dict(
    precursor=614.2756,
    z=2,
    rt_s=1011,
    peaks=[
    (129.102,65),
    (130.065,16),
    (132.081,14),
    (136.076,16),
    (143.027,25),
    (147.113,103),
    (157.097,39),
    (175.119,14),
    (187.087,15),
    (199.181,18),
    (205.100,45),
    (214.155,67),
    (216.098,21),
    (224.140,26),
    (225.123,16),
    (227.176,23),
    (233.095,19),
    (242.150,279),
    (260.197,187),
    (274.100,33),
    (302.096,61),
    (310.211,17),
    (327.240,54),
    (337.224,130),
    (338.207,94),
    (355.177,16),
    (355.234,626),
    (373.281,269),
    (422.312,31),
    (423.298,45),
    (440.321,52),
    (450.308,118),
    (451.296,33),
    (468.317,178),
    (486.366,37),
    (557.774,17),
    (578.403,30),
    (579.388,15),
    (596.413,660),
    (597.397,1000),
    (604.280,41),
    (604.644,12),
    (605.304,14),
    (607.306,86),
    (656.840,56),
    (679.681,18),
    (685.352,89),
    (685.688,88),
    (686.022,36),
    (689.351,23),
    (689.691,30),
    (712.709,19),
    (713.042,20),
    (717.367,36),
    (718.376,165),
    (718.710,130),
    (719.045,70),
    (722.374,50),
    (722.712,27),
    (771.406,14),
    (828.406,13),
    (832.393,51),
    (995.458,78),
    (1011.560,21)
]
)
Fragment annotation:
Y immonium	136.076
y1	175.119
a2	205.100
b2	233.095
y5	604.280
y6	717.367
y7	832.393
y8	995.458
Sequences that fit:
1) TMYDISNNNR - 0.90
Mods: none
Calculated monoisotopic mass: 1226.5350 Da
Error: +1.4 ppm
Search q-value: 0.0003
Protein: Peptidase S11 D-alanyl-D-alanine carboxypeptidase 1 (Amuc_1480, B2UL29)
Location: 213-222
Measured neutral mass: 1226.537 Da
Residues whose order the peaks leave open: T1-M2, S6-N9

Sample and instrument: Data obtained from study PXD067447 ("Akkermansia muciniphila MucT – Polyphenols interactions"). Sampled organism(s): Akkermansia muciniphila ATCC BAA-835. Sample conditions: strain: MucT (ATCC BAA-835); material: cells; medium: basal medium; treatment: vehicle control; time: 12 h. The digesting enzyme was trypsin. Instrument: Orbitrap Exploris 480; fragmentation: HCD.